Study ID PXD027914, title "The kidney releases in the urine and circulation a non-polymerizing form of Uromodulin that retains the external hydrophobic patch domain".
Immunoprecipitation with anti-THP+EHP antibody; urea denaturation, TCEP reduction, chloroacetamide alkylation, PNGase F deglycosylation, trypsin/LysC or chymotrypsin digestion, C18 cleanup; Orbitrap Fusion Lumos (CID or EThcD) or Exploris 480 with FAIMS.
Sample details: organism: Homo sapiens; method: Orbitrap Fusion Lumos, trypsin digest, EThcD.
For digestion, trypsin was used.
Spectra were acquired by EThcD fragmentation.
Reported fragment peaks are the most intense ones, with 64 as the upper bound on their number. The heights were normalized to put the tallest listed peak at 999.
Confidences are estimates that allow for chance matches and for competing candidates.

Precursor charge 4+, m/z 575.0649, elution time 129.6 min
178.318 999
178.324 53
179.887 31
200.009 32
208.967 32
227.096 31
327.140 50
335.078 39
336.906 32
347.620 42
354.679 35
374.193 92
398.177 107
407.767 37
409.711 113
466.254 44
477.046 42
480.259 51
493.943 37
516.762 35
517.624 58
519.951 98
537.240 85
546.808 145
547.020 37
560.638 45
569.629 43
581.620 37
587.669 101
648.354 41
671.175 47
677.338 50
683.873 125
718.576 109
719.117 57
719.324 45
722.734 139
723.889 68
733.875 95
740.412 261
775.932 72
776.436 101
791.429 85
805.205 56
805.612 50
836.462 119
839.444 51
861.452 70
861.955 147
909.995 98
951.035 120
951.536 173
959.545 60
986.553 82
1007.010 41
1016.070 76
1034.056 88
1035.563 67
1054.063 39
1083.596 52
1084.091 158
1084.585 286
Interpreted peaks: 327.140 = c3 | 374.193 = b8²⁺ | 398.177 = c4 | 409.711 = b9²⁺ | 466.254 = b10²⁺ | 480.259 = z4 | 493.943 = y13³⁺ | 517.624 = y14³⁺ | 519.951 = b16³⁺ | 537.240 = b6 | 587.669 = y16³⁺ | 648.354 = y11²⁺ | 683.873 = y12²⁺ | 722.734 = z21³⁺ | 723.889 = c15²⁺ | 775.932 = y14²⁺ | 776.436 = y14²⁺ iso1 | 836.462 = c17²⁺ | 909.995 = c18²⁺ | 951.035 = z18²⁺ | 951.536 = z18²⁺ iso1 | 986.553 = z19²⁺ | 1034.056 = c20²⁺ | 1083.596 = z21²⁺ | 1084.585 = c21²⁺
Rank 1: DHGAGVPLAIAEQIGKPFFTTK
Match probability: 0.99
Modifications: none
Calculated mass: 2296.2216 Da
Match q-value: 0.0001